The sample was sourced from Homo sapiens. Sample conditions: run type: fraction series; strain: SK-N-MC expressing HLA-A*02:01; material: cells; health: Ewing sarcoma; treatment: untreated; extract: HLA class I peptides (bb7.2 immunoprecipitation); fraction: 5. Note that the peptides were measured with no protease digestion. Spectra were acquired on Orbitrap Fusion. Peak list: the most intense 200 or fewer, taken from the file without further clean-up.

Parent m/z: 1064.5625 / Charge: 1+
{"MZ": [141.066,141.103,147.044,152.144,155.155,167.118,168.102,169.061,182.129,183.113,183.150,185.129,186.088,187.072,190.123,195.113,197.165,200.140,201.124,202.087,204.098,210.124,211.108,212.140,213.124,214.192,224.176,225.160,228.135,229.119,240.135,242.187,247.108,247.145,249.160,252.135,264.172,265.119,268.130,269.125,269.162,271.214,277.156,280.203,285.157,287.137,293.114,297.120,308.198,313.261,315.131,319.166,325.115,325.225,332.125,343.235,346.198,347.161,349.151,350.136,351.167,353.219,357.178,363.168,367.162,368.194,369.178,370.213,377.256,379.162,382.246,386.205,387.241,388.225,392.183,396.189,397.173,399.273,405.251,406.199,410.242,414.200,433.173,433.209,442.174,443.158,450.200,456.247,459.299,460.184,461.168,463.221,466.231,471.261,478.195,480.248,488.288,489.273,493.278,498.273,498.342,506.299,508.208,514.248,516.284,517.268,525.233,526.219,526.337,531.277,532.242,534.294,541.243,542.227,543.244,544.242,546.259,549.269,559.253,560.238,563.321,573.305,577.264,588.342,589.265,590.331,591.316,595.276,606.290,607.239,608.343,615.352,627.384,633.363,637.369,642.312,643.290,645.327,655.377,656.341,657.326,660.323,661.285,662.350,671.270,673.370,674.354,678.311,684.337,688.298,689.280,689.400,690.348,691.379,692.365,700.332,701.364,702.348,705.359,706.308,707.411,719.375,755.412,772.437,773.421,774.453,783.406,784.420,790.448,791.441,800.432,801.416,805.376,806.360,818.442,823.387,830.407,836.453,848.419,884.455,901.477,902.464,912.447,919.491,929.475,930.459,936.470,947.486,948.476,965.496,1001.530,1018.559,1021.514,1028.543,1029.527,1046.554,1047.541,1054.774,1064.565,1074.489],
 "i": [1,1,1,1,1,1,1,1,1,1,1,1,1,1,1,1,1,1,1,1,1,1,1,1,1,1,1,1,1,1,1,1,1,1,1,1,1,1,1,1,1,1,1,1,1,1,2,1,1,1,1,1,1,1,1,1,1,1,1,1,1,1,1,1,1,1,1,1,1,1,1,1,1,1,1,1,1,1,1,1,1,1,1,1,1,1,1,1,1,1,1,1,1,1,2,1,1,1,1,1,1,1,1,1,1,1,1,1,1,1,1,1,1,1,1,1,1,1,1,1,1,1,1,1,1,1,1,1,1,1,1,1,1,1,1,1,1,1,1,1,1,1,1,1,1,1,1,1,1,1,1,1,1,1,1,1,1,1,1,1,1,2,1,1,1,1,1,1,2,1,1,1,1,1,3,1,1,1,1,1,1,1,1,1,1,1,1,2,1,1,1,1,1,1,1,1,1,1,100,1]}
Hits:
1. KIYEGQVEV - 99%
Elemental formula: C48H77N11O16
Calculated monoisotopic mass: 1063.5550 Da
Precursor mass error: +0.2 ppm
Explained intensity: 81%
Protein: Large ribosomal subunit protein uL18 (RPL5, P46777)
Location: 117-125
Organism: Homo sapiens
Residues the ladder does not order: none
Peak assignments: 1064.565 -> prec+, 818.442 -> b7+, 947.486 -> b8+, 790.448 -> a7+, 719.375 -> b6+, 478.195 -> int YEGQ, 315.131 -> int EGQ, 534.294 -> b4+, 297.120 -> int EGQ-H2O, 702.348 -> b6-NH3+, 414.200 -> int EGQV, 1046.554 -> prec-H2O+, 350.136 -> int YEG, 229.119 -> y2-H2O+, 1047.541 -> prec-NH3+, 691.379 -> a6+, 823.387 -> y7+, 506.299 -> a4+, 800.432 -> b7-H2O+, 214.192 -> a2+, 701.364 -> b6-H2O+, 919.491 -> a8+, 285.157 -> int GQV, 801.416 -> b7-NH3+, 405.251 -> b3+, 516.284 -> b4-H2O+, 591.316 -> b5+, 377.256 -> a3+, 929.475 -> b8-H2O+, 930.459 -> b8-NH3+, 563.321 -> a5+, 573.305 -> b5-H2O+, 406.199 -> int IYE, 660.323 -> y6+, 242.187 -> b2+, 517.268 -> b4-NH3+, 936.470 -> y8+, 805.376 -> y7-H2O+, 346.198 -> y3+, 456.247 -> y4-H2O+, 332.125 -> int YEG-H2O, 357.178 -> int QVE, 514.248 -> y5-NH3+, 463.221 -> int IYEG, 806.360 -> y7-NH3+, 531.277 -> y5+, 642.312 -> y6-H2O+, 643.290 -> y6-NH3+